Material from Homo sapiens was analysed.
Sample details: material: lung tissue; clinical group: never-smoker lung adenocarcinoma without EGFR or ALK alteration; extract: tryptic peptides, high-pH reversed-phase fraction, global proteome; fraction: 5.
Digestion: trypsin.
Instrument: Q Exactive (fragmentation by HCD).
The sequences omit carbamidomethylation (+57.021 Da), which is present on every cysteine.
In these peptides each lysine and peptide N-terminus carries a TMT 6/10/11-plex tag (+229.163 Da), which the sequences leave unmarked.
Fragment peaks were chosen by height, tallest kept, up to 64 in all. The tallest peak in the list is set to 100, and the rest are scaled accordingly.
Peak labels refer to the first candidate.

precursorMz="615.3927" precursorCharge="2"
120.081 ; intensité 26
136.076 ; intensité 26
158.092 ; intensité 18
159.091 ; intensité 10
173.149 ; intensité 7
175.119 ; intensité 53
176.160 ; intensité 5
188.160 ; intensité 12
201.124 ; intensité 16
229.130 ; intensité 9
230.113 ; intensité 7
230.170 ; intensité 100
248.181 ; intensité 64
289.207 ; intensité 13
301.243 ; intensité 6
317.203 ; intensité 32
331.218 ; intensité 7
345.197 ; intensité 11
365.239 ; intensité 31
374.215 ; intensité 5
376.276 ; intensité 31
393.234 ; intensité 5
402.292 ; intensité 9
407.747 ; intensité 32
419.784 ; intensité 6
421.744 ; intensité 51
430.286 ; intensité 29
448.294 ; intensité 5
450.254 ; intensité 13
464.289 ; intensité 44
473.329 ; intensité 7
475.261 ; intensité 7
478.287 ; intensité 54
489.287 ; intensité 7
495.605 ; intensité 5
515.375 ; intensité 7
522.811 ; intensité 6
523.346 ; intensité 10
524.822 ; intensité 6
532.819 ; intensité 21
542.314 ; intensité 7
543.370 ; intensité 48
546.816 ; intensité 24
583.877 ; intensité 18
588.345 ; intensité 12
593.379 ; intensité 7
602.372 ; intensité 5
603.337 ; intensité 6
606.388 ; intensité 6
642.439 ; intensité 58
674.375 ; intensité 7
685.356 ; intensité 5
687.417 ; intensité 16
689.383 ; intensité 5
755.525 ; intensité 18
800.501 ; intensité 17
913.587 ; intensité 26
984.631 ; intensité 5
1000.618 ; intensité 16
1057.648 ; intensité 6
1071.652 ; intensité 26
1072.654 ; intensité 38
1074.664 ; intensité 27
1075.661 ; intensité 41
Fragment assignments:
230.170	cleaved tag
642.439	b4
175.119	y1
543.370	b3
317.203	b1
430.286	b2
913.587	b7
158.092	y1-NH3
755.525	b5
800.501	y8
687.417	y7
289.207	a1
588.345	y6
402.292	a2
229.130	y2-NH3
230.113	internal TGA
475.261	y5
515.375	a3
606.388	p-H2O^2
448.294	y9-H2O^2
984.631	b8
374.215	y4
Rank 1: SLLVLTGAAR
ID confidence: 99%
Runners-up: nothing close
Calculated mass: 1228.7706 Da | Error: +0.2 ppm | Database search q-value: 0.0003 | Protein match: Alpha-ketoglutarate-dependent dioxygenase alkB homolog 4 (ALKBH4, Q9NXW9) | Taxon: Homo sapiens | Observed mass: 1228.771 Da | Order not fixed by the main ion series: none